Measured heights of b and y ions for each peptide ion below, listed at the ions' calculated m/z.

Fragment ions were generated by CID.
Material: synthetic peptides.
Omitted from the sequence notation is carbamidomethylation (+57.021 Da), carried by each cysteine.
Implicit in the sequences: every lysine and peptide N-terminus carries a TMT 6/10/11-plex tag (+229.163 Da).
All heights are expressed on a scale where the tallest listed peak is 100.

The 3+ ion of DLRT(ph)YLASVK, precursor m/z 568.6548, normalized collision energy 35
307.695 4 b3 2+
317.210 1 y4 2+
345.197 12 b1
376.276 14 y1
398.202 16 b4 2+
458.281 1 b2
475.344 7 y2
479.733 6 b5 2+
536.276 100 b6 2+
545.791 1 y7 2+
562.376 7 y3
571.794 10 b7 2+
615.310 5 b8 2+
633.413 32 y4
664.844 1 b9 2+
680.384 13 y9 2+
746.497 7 y5
909.561 10 y6

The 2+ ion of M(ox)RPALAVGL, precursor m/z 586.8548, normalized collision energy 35
189.123 5 y2
288.192 7 y3
359.229 3 y4
377.206 4 b1
407.744 6 b5 2+
443.263 30 b6 2+
472.313 3 y5
492.797 100 b7 2+
521.307 49 b8 2+
533.307 11 b2
543.350 4 y6
640.403 11 y7
701.397 3 b4
796.504 7 y8
814.481 9 b5
885.518 13 b6
984.586 7 b7
1041.608 2 b8

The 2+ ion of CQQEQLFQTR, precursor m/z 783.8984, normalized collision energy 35
276.167 5 y2
390.201 20 b1
396.722 1 y6 2+
404.225 6 y3
518.259 13 b2
525.272 1 y8 2+
551.294 20 y4
589.302 1 y9 2+
646.318 23 b3
664.378 17 y5
775.361 100 b4
792.436 30 y6
903.419 44 b5
921.479 16 y7
1016.503 44 b6
1049.537 18 y8
1163.572 32 b7
1177.596 18 y9
1291.630 18 b8
1392.678 14 b9

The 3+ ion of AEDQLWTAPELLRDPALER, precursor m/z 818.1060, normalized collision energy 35
301.207 1 b1
430.250 4 b2
541.819 3 y9 2+
545.277 20 b3
585.336 100 y5
654.867 3 y11 2+
673.335 7 b4
690.386 1 y12 2+
700.362 3 y6
740.910 3 y13 2+
786.419 19 b5
833.949 1 y14 2+
876.978 8 b13 2+
890.491 1 y15 2+
934.491 92 b14 2+
954.521 18 y16 2+
972.499 4 b6
1012.034 1 y17 2+
1018.536 4 b16 2+
1073.547 3 b7
1075.078 4 b17 2+
1076.555 4 y18 2+
1082.632 3 y9
1139.599 20 b18 2+
1144.584 5 b8
1370.679 3 b10
1480.812 3 y13

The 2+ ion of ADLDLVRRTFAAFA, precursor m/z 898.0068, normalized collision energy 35
301.207 3 b1
416.234 33 b2
506.803 2 b7 2+
519.796 1 y9 2+
529.318 6 b3
576.338 23 y10 2+
584.854 2 b8 2+
627.314 4 y6
633.851 3 y11 2+
644.345 75 b4
690.393 100 y12 2+
708.912 3 b10 2+
744.430 9 b11 2+
747.907 9 y13 2+
757.429 9 b5
779.949 8 b12 2+
783.415 11 y7
853.483 34 b13 2+
856.498 6 b6
939.516 2 y8
1012.599 6 b7
1038.584 2 y9
1151.668 44 y10
1266.695 2 y11
1379.779 7 y12

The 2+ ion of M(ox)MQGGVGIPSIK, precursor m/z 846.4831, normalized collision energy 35
376.276 18 y1
377.206 4 b1
489.360 6 y2
508.246 3 b2
576.392 2 y3
636.305 4 b3
673.445 100 y4
693.326 2 b4
750.348 5 b5
786.529 8 y5
906.438 9 b7
942.619 4 y7
999.640 5 y8
1019.522 40 b8
1056.661 10 y9
1184.720 3 y10
1203.606 2 b10
1315.760 4 y11
1316.690 6 b11

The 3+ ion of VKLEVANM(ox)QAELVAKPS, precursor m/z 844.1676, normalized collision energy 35
464.815 12 b4 2+
549.868 6 b6 2+
560.361 12 y3
606.889 12 b7 2+
631.398 50 y4
680.407 25 b8 2+
730.466 44 y5
744.436 44 b9 2+
779.955 44 b10 2+
901.018 100 b12 2+
928.623 6 b4
950.553 87 b13 2+
972.593 25 y7
986.071 37 b14 2+
1027.692 6 b5
1043.630 12 y8
1098.729 12 b6
1164.700 19 b15 2+

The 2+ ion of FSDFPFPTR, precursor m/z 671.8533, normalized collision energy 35
373.219 2 y3
377.239 3 b1
464.271 3 b2
579.298 87 b3
617.341 6 y5
726.366 8 b4
764.409 100 y6
823.419 2 b5
879.436 2 y7
966.468 5 y8
970.487 13 b6
1168.588 2 b8

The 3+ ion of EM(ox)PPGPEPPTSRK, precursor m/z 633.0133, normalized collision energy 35
359.213 3 b1
376.276 2 y1
457.785 100 y6 2+
506.248 3 b2
570.832 1 y8 2+
647.869 2 y10 2+
696.396 11 y11 2+
757.375 2 b5
769.914 3 y12 2+
914.562 2 y6
983.471 16 b7

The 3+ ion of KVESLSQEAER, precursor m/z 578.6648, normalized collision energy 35
175.119 13 y1
252.624 1 y4 2+
294.218 13 b1 2+
304.162 1 y2
343.752 15 b2 2+
375.199 38 y3
408.273 68 b3 2+
451.789 35 b4 2+
504.241 6 y4
508.331 37 b5 2+
551.847 27 b6 2+
587.428 3 b1
615.877 35 b7 2+
632.300 6 y5
680.398 100 b8 2+
715.916 46 b9 2+
719.332 23 y6
780.438 61 b10 2+
815.539 3 b3
832.416 8 y7
902.571 1 b4
919.448 25 y8
1015.655 3 b5
1048.491 8 y9
1102.687 3 b6
1147.559 8 y10

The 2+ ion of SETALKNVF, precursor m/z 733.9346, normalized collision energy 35
317.202 6 b1
446.245 20 b2
544.839 50 b6 2+
547.292 12 b3
601.861 100 b7 2+
618.330 25 b4
651.395 97 b8 2+
736.456 2 y4
849.540 14 y5
920.577 14 y6
1021.624 24 y7
1088.672 2 b6
1150.667 9 y8